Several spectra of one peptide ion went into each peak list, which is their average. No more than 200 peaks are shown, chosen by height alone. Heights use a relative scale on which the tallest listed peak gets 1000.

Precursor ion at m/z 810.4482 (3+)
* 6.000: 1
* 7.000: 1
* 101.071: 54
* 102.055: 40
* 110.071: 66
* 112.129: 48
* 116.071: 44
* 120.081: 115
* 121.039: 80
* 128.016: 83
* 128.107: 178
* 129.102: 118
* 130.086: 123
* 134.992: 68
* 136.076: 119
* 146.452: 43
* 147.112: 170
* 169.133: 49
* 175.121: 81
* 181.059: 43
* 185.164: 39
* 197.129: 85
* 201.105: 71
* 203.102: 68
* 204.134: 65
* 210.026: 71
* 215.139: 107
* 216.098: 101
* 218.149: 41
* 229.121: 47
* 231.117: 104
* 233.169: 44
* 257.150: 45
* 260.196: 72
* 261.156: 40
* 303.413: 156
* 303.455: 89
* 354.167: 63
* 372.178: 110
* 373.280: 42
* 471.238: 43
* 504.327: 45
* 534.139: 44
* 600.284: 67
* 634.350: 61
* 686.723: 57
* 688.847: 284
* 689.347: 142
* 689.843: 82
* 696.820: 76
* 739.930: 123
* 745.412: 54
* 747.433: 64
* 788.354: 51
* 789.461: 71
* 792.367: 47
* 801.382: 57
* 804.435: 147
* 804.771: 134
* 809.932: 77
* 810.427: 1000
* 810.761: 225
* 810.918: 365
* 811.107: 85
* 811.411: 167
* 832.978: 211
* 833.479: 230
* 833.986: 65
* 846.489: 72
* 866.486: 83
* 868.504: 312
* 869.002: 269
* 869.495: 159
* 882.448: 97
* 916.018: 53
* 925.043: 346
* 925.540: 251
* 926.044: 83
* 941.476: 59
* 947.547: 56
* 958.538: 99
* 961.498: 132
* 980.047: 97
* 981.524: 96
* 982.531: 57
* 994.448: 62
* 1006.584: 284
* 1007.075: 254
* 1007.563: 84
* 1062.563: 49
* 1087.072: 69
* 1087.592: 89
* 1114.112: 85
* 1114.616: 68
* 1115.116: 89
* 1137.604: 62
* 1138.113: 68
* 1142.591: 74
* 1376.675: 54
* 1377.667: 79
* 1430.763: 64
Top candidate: TTSQYLASVVVGNLPPRPFNIR 0.90
Mods: none | Calculated mass: 2428.3227 Da | Share of listed intensity explained: 35% | Backbone bonds with an ion: 8 of 21 | Stretches of unproven order: S3-Q4, V10-I21
Interpreted peaks:
925.043 → y17++
868.504 → y16++
1006.584 → y18++
869.002 → y16++ isotope
1007.075 → y18++ isotope
925.540 → y17++ isotope
833.479 → y15++ isotope
832.978 → y15++
869.495 → y16++ 2nd isotope
804.435 → parent-H2O+++
804.771 → parent-H2O+++ isotope
739.930 → y13++
136.076 → imm(Y)
120.081 → imm(F)
1115.116 → y20++ 2nd isotope
1114.112 → y20++
1007.563 → y18++ 2nd isotope
926.044 → y17++ 2nd isotope
175.121 → y1+
789.461 → y14++
203.102 → b2+
1114.616 → y20++ isotope
833.986 → y15++ 2nd isotope
101.071 → imm(Q)
916.018 → y17-H2O++
1062.563 → b20-H2O++

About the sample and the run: The sample was prepared from Escherichia coli. Fragmentation | HCD.